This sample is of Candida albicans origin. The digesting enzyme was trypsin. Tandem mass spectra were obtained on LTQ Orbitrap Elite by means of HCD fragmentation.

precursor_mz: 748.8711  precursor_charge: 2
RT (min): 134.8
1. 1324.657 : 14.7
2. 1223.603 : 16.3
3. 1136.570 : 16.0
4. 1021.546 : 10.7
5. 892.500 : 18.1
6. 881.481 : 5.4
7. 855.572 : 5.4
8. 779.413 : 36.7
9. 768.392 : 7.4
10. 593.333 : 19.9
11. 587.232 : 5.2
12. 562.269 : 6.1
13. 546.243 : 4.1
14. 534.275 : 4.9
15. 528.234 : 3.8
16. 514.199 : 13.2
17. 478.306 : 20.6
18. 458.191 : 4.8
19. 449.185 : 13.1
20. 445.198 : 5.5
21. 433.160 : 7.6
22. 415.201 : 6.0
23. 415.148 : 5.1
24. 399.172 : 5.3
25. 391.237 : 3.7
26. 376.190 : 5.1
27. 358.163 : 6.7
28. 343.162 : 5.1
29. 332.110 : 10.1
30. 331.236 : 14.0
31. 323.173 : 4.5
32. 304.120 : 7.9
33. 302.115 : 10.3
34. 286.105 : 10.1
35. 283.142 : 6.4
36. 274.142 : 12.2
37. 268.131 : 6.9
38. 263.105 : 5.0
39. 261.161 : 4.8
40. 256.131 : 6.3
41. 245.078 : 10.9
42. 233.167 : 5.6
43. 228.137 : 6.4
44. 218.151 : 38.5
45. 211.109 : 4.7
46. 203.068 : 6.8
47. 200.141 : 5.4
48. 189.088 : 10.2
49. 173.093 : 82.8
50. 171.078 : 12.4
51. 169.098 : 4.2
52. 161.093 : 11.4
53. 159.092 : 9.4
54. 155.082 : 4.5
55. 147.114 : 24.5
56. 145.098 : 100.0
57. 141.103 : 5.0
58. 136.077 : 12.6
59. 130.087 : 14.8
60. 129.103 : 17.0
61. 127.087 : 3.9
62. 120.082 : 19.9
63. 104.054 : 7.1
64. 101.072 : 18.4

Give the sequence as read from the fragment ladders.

Neutral precursor mass: 1495.728 Da, from m/z 748.8711 at charge 2+.

y ions, from the C-terminus, starting at water plus a proton (19.018):
y1 147.114: +128.096 = K
y2 218.151: +71.037 = A
y3 331.236: +113.085 = L/I
y4 478.306: +147.070 = F
y5 593.333: +115.027 = D
y6 779.413: +186.080 = W
y7 892.500: +113.087 = L/I
y8 1021.546: +129.046 = E
y9 1136.570: +115.024 = D
y10 1223.603: +87.033 = S
y11 1324.657: +101.054 = T
Going from the last y ion to the whole peptide (MH+): 172.08 = maybe A + T; order not shown

b fragments, read from the N-terminus, starting with one proton (1.007):
b2 173.093: +172.086 = maybe A + T; order not shown
b3 274.142: +101.049 = T

Together the steps give (172.086 Da)TSDELWDFLAK, with each open stretch written as its mass. Leu and Ile weigh the same, so both are written L.

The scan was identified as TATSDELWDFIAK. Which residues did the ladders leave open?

172.086 Da is TA, whose residues add up to 172.085.
Whole peptide: calculated 1495.719 Da, measured 1495.728.

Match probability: 99%
Peak labels:
- 120.082: F immonium
- 129.103: y1-H2O
- 130.087: y1-NH3
- 145.098: a2
- 147.114: y1
- 155.082: b2-H2O
- 159.092: W immonium
- 161.093: TS-CO internal
- 171.078: TS-H2O internal
- 173.093: b2
- 189.088: TS internal
- 200.141: y2-H2O
- 203.068: SD internal
- 218.151: y2
- 233.167: FI-CO internal
- 245.078: DE internal
- 256.131: b3-H2O
- 261.161: FI internal
- 263.105: DF internal
- 274.142: b3
- 302.115: WD internal
- 331.236: y3
- 332.110: SDE internal
- 343.162: b4-H2O
- 358.163: DEL internal
- 376.190: DFI internal
- 415.201: LWD internal
- 433.160: TSDE internal
- 445.198: SDEL internal
- 449.185: WDF internal
- 458.191: b5-H2O
- 478.306: y4
- 562.269: LWDF internal
- 587.232: b6-H2O
- 593.333: y5
- 779.413: y6
- 892.500: y7
- 1021.546: y8
- 1136.570: y9
- 1223.603: y10
- 1324.657: y11